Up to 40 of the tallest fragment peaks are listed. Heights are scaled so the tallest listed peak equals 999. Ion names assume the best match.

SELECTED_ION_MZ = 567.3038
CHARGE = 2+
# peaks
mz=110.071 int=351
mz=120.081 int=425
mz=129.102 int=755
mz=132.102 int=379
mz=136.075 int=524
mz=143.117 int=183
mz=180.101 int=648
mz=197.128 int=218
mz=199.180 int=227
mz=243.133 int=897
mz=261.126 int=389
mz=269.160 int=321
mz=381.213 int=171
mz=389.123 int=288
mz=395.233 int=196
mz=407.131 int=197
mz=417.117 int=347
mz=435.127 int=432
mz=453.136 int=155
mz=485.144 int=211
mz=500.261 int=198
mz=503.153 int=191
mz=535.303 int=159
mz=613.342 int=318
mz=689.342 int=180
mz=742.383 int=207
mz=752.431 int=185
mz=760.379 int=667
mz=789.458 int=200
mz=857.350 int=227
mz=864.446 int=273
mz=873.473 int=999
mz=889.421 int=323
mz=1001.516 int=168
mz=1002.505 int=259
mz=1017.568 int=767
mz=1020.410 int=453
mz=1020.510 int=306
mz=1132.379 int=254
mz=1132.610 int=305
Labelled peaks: 132.102 y1 +L | 1020.510 y8 | 261.126 b2 +IM(+15.99) | 689.342 b5 +WNK | 760.379 b6 +A | 1002.505 b8 +IE | 243.133 y2-H2O | 197.128 b2-CH4SO | 535.303 prec-CH4SO++ | 500.261 int(WNKA)
Peptide call: IM(+15.99)WNKAIEL
How sure: secure, 99%
Precursor error: -1.8 ppm; Share of listed intensity explained: 26%; Bond coverage: 5 of 8; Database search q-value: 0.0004; Observed mass: 1132.593 Da

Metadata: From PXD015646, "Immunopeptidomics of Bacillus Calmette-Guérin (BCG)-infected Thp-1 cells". Conditions of this sample: organism: Homo sapiens infected with Mycobacterium bovis BCG; strain: THP-1; material: macrophage-like cells (PMA-differentiated); treatment: infection with BCG-GFP; extract: HLA class I-bound peptides (W6/32 immunoprecipitation); fraction: pooled odd HPLC fractions. Peptides analyzed as is, no protease digest. Analysis was carried out on Orbitrap Fusion Lumos.